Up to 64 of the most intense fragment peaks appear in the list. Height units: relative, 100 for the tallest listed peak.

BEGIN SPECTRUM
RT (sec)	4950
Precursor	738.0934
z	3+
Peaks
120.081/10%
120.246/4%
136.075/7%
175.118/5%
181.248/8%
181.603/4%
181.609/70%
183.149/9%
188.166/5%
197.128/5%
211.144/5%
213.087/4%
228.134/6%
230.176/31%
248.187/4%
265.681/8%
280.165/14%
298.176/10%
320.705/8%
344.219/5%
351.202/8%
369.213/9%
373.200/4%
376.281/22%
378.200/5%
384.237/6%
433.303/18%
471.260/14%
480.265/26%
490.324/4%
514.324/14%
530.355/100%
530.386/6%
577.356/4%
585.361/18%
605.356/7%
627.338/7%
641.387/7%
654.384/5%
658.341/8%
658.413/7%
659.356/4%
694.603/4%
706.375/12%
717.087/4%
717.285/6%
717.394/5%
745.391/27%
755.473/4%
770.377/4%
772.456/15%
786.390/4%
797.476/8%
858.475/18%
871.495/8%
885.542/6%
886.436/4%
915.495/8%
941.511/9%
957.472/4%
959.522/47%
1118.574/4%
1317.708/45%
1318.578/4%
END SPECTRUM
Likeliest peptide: [+229.1629]-NGLAC[+57.0215]ITPISALNQPGK[+229.1629] (high, 99%)
Mods: a TMT 6/10/11-plex tag on the N-terminus, carbamidomethylation on C5 and a TMT 6/10/11-plex tag on K17
Elemental formula: C91[13C]8H168N24[15N]2O28S
Calculated mass: 2211.2451 Da
Mass error: +6.0 ppm
Matched intensity: 43%
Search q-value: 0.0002
Taxon: Escherichia coli
Measured neutral mass: 2211.258 Da
Order not fixed by the main ion series: G2-L3, P8-A11
Fragment annotation: 211.144 internal-PI; 265.681 y3²⁺; 344.219 b1; 376.281 y1; 433.303 y2; 514.324 b3; 530.355 y3; 585.361 b4; 641.387 y4-NH3; 658.413 y4; 717.394 a5; 745.391 b5; 772.456 y5; 858.475 b6; 885.542 y6; 941.511 b7-H2O; 959.522 b7

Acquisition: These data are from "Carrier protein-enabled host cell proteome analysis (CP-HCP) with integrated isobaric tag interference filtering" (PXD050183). The sample material stems from Escherichia coli. Conditions of this sample: strain: DH5-alpha; material: cell lysate digest; medium: LB broth. Digested with trypsin. Which instrument and fragmentation? Orbitrap Fusion and HCD.